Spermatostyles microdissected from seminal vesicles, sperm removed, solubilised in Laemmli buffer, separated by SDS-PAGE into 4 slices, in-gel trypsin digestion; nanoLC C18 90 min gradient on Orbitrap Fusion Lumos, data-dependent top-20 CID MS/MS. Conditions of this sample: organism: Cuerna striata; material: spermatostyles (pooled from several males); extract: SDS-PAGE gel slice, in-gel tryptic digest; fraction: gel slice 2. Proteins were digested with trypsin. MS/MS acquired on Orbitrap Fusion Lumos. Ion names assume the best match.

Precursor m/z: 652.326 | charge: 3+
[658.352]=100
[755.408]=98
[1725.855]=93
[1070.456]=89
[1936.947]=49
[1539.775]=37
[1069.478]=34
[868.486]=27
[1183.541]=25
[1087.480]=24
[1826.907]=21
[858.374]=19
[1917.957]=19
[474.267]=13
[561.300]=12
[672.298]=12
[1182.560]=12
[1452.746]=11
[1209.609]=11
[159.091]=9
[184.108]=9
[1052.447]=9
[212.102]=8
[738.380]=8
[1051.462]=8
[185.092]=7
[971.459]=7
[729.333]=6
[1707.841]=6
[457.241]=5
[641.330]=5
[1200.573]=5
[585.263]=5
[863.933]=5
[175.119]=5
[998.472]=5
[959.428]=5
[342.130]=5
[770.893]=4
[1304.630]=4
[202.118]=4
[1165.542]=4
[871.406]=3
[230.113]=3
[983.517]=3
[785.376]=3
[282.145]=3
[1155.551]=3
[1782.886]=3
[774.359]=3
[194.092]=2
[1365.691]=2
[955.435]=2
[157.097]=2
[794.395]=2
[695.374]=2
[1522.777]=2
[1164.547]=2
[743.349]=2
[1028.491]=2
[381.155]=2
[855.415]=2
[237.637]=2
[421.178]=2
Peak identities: 157.10 internal PS-CO, 159.09 immonium W, 175.12 y1, 185.09 internal PS, 202.12 a2, 212.10 b2-H2O, 230.11 b2, 237.64 y4^2, 282.15 internal PPS, 342.13 internal PED, 457.24 y4-NH3, 474.27 y4, 561.30 y5, 641.33 y6-NH3, 658.35 y6, 729.33 b6-NH3, 738.38 y7-NH3, 755.41 y7, 868.49 y8, 955.44 b8-NH3, 983.52 y9, 1069.48 b9-H2O, 1070.46 b9-NH3, 1087.48 b9, 1182.56 b10-H2O, 1183.54 b10-NH3, 1200.57 b10, 1209.61 y11, 1452.75 y13, 1539.78 y14, 1707.84 y15-H2O, 1725.86 y15, 1826.91 y16
First choice: QTWSSRPEDLPPSPTTR
Confidence in the match: firm
Calculated monoisotopic mass: 1953.9545 Da | Explained intensity: 78% | Backbone bonds with an ion: 12 of 16 | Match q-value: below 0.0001 | Observed mass: 1953.956 Da | Order not shown by the fragments: S5-R6, P7-E8, P14-T16